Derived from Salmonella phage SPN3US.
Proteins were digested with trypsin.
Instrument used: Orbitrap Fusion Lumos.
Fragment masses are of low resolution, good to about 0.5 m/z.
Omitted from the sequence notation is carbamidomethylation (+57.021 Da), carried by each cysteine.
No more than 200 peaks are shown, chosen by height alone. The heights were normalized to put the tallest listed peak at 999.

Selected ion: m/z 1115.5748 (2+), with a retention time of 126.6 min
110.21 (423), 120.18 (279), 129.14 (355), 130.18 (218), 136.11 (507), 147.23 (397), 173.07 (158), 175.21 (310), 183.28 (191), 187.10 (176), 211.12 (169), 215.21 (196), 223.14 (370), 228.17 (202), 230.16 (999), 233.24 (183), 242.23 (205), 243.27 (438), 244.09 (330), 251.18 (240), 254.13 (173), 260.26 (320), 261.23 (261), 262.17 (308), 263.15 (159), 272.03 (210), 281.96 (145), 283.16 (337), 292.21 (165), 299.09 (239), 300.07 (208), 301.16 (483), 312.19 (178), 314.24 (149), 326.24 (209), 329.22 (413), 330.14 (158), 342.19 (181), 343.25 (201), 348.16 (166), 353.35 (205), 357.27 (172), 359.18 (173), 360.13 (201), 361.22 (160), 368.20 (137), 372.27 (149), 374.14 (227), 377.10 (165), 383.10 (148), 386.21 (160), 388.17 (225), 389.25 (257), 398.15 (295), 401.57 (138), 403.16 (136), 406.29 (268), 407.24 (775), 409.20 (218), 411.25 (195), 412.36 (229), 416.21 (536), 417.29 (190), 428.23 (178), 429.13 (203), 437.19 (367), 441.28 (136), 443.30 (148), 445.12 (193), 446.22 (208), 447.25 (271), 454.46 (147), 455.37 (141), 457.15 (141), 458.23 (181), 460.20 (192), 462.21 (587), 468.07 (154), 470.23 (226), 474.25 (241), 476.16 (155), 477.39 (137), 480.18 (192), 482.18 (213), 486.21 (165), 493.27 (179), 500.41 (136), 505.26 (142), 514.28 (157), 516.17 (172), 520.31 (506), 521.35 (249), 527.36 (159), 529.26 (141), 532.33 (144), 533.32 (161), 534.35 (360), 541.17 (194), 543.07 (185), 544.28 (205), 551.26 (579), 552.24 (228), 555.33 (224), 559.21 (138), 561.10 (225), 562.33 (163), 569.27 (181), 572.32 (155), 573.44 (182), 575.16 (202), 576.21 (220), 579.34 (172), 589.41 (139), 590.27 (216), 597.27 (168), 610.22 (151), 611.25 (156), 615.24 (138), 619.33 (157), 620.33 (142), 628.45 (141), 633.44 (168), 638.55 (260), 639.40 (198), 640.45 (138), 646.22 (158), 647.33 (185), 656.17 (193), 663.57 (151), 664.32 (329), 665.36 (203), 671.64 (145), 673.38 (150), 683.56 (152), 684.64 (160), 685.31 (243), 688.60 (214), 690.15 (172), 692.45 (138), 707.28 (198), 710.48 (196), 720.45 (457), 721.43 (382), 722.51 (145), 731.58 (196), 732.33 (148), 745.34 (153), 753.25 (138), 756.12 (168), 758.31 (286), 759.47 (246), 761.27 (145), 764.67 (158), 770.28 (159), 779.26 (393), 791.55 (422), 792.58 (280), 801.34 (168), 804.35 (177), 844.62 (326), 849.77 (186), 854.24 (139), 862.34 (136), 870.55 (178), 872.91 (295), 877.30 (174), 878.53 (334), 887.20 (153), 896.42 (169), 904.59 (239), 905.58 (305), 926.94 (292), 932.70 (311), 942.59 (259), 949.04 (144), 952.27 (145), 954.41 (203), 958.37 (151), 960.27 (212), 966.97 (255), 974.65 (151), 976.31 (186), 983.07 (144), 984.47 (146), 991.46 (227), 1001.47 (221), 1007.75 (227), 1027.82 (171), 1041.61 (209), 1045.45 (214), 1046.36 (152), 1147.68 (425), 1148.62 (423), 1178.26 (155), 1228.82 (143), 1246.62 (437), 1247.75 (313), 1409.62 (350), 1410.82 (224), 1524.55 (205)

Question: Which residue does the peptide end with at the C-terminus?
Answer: Lysine, written K.

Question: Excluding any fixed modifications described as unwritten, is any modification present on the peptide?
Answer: None to report.

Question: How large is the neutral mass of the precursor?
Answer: First m/z − 1.00728, then × 2: 2229.135 Da.

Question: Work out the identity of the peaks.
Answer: 147.23 -> y1, 260.26 -> y2, 407.24 -> y3, 520.31 -> y4, 633.44 -> y5, 720.45 -> y6, 791.55 -> y7, 904.59 -> y8, 1147.68 -> y10, 1246.62 -> y11, 1409.62 -> y12, 173.07 -> b2, 230.16 -> b3, 329.22 -> b4, 416.21 -> b5, 579.34 -> b6, 707.28 -> b7, 984.47 -> b9, 129.14 -> y1-H2O, 242.23 -> y2-H2O, 389.25 -> y3-H2O, 398.15 -> b5-H2O, 804.35 -> b8-NH3, 301.16 -> a4, 388.17 -> a5, 551.26 -> a6, 120.18 -> imm F, 136.11 -> imm Y, 417.29 -> b5 13C, 792.58 -> y7 13C, 1247.75 -> y11 13C

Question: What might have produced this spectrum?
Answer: DGGVSYQNYVNELASLLFLK [high, 99%]

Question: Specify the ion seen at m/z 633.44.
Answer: That peak, m/z 633.44, is y5: the last 5 residues (LLFLK), charge 1+.

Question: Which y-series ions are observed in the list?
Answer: y1, y2, y3, y4, y5, y6, y7, y8, y10, y11 and y12.